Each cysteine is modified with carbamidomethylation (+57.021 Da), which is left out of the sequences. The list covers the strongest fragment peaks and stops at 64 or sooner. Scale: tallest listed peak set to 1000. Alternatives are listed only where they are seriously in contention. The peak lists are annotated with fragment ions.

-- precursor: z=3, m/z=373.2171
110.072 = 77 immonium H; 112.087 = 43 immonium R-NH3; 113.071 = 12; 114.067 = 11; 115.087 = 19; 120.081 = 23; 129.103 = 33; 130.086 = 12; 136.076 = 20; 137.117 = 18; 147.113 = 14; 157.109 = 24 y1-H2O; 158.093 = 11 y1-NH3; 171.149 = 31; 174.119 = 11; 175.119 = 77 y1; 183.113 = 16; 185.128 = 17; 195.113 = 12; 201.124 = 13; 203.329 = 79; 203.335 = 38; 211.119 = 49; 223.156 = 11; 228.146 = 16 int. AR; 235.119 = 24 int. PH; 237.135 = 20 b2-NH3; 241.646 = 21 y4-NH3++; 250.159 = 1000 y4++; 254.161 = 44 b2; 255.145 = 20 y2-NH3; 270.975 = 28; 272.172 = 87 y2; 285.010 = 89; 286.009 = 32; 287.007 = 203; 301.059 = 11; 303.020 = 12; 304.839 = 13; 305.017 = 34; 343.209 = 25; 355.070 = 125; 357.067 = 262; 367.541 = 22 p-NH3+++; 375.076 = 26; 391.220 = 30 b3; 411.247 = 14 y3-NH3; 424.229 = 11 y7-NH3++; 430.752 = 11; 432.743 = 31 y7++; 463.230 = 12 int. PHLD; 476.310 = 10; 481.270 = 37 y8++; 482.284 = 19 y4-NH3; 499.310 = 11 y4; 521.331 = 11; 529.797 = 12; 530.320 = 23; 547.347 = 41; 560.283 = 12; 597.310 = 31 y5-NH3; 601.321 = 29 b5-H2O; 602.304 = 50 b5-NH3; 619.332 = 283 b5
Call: RPHLDARPR
Conf.: secure
Elemental formula: C47H80N20O12; Error: +2.7 ppm; Matched intensity: 59%; Residues the ladder does not order: L4-D5, A6-R7

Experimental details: This sample is of Homo sapiens origin. Experimental condition: strain: HEK293; material: cells; method: SILAC labelling; fraction: 08. For digestion, trypsin was used. Fragmentation | HCD.